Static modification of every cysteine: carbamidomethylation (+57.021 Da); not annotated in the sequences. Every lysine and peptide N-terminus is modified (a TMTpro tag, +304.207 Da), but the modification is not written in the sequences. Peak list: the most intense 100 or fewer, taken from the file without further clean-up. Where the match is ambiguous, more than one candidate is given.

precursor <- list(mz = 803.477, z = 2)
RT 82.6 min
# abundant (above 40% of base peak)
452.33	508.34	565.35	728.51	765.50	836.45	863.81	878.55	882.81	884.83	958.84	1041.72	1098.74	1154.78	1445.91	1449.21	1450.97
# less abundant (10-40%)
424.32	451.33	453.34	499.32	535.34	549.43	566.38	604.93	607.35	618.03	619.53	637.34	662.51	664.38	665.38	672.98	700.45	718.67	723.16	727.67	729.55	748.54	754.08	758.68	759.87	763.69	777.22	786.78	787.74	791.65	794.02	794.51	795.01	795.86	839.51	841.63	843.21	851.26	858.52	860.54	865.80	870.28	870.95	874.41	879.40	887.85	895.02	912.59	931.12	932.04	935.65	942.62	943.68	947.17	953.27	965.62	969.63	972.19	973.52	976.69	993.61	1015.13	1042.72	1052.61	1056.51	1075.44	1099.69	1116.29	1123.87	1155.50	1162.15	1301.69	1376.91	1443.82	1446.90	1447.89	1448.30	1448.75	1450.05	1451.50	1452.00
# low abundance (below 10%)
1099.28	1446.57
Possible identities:
* FIYLQEGK	firm
Calculated monoisotopic mass: 1604.9423 Da
Backbone bonds with an ion: 7 of 7
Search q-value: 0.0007
Taxon: Macaca mulatta
Neutral mass: 1604.939 Da
Stretches of unproven order: none
Explained peaks: a1 = 424.32 | y1 = 451.33 | b1 = 452.33 | b1 M+1 = 453.34 | y2 = 508.34 | b2 = 565.35 | b2 M+1 = 566.38 | y3 = 637.34 | a3 = 700.45 | b3 = 728.51 | b3 M+1 = 729.55 | y4 = 765.50 | precursor-18^2 = 794.51 | b4 = 841.63 | y5 = 878.55 | y5 M+1 = 879.40 | b5 = 969.63 | y6 = 1041.72 | y6 M+1 = 1042.72 | b6 = 1098.74 | y7 = 1154.78 | b7 = 1155.50

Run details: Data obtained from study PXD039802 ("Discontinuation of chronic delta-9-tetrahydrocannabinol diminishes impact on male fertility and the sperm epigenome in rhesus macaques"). Sample origin: Macaca mulatta. Recorded for this sample: run type: fraction series; material: seminal fluid; mixed conditions: pre-THC, moderate THC, heavy THC and post-discontinuation samples plus pooled reference. Enzymatic digestion was performed using trypsin. The spectra were recorded on Orbitrap Fusion. Expect fragment mass errors of up to 0.5 m/z.